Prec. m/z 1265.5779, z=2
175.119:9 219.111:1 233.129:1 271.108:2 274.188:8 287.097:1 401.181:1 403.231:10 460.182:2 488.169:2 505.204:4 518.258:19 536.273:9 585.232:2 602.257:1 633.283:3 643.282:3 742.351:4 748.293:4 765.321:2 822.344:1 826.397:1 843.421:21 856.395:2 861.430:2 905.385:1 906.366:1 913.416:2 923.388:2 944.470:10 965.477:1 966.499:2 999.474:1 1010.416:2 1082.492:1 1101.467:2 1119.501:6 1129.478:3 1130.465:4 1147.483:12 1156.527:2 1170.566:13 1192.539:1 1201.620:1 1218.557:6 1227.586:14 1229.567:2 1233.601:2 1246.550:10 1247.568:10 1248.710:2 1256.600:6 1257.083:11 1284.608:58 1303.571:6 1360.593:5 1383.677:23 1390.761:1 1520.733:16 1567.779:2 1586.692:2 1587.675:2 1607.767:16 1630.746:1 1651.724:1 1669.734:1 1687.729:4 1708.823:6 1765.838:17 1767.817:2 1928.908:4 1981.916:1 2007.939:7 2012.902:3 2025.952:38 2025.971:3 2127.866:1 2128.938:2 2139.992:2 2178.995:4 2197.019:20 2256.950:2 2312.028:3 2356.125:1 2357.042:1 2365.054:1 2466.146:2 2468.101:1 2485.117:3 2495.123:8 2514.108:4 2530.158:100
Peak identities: y1 +R (175.12), y2 +V (274.19), y3 +E (403.23), y4 +D (518.26), y5 +D (633.28), y7 +PL (843.42), y8 +T (944.47), y10 +PE (1170.57), y11 +G (1227.59), y12 +G (1284.61), y13 +V (1383.68), y14 +H (1520.73), y15 +S (1607.77), y16 +T (1708.82), y17 +G (1765.84), y18 +Y (1928.91), y19 +P (2025.95), y20 +N (2139.99), y21 +G (2197.02), y22 +D (2312.03), y22²⁺ (1156.53), b2 +FA (219.11), b5 +DGN (505.20), b6 +P (602.26), b7 +Y (765.32), b8 +G (822.34), b9 +T (923.39), b10 +S (1010.42), b11 +H (1147.48), b12 +V (1246.55), b13 +G (1303.57), b14 +G (1360.59), b16 +PE (1586.69), b17 +T (1687.73), b20 +PLD (2012.90), y7-NH3 (826.40), y19-H2O (2007.94), y21-H2O (2179.00), y23-H2O (2365.05), b6-NH3 (585.23), b7-NH3 (748.29), b9-H2O (905.39), b9-NH3 (906.37), b11-H2O (1129.48), b11-NH3 (1130.47), b13-H2O²⁺ (643.28), b17-H2O (1669.73), a12 (1218.56), precursor (2530.16), internal-DGN (287.10)
Interpretation: FADGNPYGTSHVGGPETPLDDEVR
Certainty: 99%
Molecular formula: C109H160N30O40
Precursor error: +0.2 ppm
Intensity explained: 82%
Backbone bonds with an ion: 20 of 23
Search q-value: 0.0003
Source protein: NAD(P)H dehydrogenase (Quinone) (SRIMR7_17385, A0ABY3Z0U8)
Species: Streptomyces rimosus
Neutral mass: 2529.141 Da
Order not shown by the fragments: F1-A2, P15-E16, P18-L19

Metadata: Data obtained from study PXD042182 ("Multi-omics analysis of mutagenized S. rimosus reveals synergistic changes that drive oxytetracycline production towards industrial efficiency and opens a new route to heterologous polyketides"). Material from Streptomyces rimosus subsp. rimosus was analysed. Sample conditions: material: cells. For digestion, trypsin was used. Measurements were performed with Q Exactive HF as the instrument. Fragment peaks have been charge-reduced to 1+ wherever their charge could be determined.